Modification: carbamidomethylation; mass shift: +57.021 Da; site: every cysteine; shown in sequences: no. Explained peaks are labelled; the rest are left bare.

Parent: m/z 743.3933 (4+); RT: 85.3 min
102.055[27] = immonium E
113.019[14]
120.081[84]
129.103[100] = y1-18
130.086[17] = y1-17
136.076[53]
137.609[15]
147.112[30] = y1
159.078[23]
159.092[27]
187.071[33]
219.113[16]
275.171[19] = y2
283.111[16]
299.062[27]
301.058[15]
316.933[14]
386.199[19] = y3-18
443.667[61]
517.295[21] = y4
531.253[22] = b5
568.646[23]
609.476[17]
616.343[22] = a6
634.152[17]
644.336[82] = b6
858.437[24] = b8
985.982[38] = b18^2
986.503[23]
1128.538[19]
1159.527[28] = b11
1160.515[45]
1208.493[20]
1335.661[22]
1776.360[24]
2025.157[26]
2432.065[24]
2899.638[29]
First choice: SREGTIVDADDLINSLRDVALAEIEQK
Est. probability: 0.90
Formula: C125H212N36O47
Monoisotopic mass: 2969.5306 Da
Intensity explained: 39%
Bonds covered: 8 of 26
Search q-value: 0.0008

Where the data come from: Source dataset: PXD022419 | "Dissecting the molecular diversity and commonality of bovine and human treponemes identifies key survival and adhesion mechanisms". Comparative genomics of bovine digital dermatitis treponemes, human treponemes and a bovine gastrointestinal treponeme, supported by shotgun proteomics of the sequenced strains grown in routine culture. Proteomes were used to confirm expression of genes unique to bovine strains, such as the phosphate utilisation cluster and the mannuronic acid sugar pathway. Protease: trypsin. Spectra from Q Exactive.